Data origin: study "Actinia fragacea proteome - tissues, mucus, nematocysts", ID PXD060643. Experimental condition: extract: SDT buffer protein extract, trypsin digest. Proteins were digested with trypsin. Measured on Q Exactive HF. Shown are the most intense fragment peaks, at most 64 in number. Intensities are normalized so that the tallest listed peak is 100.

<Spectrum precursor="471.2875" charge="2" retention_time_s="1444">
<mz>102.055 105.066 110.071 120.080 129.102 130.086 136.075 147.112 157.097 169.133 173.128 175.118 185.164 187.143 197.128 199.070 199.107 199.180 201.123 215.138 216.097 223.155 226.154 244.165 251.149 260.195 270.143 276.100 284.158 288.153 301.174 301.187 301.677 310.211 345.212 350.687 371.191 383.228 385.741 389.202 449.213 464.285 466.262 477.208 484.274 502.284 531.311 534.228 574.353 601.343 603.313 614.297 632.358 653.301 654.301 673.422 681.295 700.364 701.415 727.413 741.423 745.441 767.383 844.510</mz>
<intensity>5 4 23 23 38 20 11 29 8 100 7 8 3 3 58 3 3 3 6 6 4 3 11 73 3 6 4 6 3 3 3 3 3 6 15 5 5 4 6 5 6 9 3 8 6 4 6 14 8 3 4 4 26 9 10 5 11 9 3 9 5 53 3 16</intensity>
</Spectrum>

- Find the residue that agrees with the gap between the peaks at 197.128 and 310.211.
  Taking the difference yields 113.083, in agreement with leucine or isoleucine (L/I), residue mass 113.084.

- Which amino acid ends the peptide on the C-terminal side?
  Lysine (K)

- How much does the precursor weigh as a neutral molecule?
  From (m/z − 1.00728) × 2 we get 940.560 Da.

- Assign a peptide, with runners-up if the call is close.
  1. PVITSVTPK - 99%

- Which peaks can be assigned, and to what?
  y1-H2O = 129.102, y1-NH3 = 130.086, y1 = 147.112, a2 = 169.133, internal VT-CO = 173.128, internal IT-CO = 187.143, b2 = 197.128, internal TP = 199.107, internal VT = 201.123, internal IT = 215.138, y2-H2O = 226.154, y2 = 244.165, internal TSV-H2O = 270.143, internal TSV = 288.153, b3 = 310.211, y3 = 345.212, internal TSVT = 389.202, y5 = 531.311, y6 = 632.358, y7 = 745.441, y8 = 844.510

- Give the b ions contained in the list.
  b2 and b3.